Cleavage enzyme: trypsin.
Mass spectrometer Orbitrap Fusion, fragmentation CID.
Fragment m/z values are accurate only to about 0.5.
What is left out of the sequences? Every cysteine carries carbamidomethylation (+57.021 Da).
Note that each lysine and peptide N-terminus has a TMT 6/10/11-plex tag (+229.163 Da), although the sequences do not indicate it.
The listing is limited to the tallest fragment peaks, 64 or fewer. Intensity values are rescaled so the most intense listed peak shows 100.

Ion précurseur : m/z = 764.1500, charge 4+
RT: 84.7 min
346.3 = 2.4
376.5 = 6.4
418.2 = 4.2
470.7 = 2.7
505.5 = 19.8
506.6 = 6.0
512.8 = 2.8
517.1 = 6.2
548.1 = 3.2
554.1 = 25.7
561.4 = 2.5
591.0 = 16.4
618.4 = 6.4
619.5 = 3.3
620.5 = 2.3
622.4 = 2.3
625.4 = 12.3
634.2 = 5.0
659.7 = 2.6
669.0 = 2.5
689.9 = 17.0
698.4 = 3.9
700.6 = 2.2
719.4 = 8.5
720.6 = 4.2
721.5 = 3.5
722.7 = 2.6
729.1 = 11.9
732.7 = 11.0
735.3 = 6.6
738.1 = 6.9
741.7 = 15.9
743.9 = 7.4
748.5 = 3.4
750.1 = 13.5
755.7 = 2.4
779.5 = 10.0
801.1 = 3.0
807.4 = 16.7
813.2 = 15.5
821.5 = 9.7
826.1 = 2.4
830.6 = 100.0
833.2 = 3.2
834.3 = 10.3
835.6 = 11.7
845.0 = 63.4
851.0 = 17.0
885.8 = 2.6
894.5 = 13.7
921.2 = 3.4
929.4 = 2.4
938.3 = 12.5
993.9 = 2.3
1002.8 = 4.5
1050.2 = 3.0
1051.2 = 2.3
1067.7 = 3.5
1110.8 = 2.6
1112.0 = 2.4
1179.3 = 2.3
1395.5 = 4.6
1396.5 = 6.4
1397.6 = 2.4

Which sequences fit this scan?
TTECISEESEPEDQKLTLEK, secure, 99%

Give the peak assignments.
376.5 y1+, 505.5 y2+, 506.6 y2+ M+1, 554.1 y10+++, 561.4 b3+, 618.4 y3+, 619.5 y3+ M+1, 698.4 b10++, 719.4 y4+, 720.6 y4+ M+1, 834.3 b5+, 894.5 y11++, 938.3 y12++, 1002.8 y13++, 1110.8 y15++

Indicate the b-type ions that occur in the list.
b3, b5 and b10.

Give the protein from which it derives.
GrpE protein homolog 2, mitochondrial (GRPEL2, Q8TAA5), residues 123 to 142.

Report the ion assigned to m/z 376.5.
m/z 376.5 is labelled y1+, which refers to the last residue (K), charge 1+.

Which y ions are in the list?
y1, y2, y3, y4, y10, y11, y12, y13 and y15.